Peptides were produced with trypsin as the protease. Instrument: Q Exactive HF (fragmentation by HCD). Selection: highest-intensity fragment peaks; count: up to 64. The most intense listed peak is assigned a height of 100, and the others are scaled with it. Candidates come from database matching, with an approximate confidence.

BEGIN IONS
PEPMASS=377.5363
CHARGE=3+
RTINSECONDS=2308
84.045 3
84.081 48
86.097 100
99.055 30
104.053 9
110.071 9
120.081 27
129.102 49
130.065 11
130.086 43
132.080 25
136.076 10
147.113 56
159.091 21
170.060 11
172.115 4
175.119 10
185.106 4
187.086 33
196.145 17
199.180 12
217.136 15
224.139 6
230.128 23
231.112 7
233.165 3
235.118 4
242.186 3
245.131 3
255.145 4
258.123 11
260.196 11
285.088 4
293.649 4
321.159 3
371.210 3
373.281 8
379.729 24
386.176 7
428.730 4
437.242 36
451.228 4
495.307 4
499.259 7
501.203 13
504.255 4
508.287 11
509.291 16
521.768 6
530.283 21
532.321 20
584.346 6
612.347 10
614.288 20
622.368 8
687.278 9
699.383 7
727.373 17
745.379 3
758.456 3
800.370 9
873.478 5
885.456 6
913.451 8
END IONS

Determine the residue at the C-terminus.
Lysine (K).

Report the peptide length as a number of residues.
Residue count: 9.

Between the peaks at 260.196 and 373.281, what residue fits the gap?
For a gap of 113.085, the match is leucine or isoleucine (L/I), with residue mass 113.084.

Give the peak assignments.
147.113 -> y_1 +K | 260.196 -> y_2 +L | 373.281 -> y_3 +L | 758.456 -> y_6 +NRD | 379.729 -> y_6^2 | 873.478 -> y_7 +D | 437.242 -> y_7^2 | 530.283 -> y_8^2 +W | 258.123 -> b_2 +AW | 129.102 -> y_1-H2O | 130.086 -> y_1-NH3 | 242.186 -> y_2-H2O | 428.730 -> y_7-NH3^2 | 521.768 -> y_8-NH3^2 | 230.128 -> a_2 | 386.176 -> int(DNR) | 499.259 -> int(NRDL) | 501.203 -> int(DNRD) | 84.081 -> K-NH3 immonium | 86.097 -> L/I immonium | 159.091 -> W immonium

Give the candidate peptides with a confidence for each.
AWDNRDLLK, probability 99%

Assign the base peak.
The peak at m/z 86.097 is the ion L/I immonium, which here means the immonium ion of leucine or isoleucine.

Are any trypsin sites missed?
Missed cleavages: 1; C-terminal to R5.

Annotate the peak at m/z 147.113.
Ion y_1 is the peak at m/z 147.113: the last residue (K), charge 1+.

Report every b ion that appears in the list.
b2.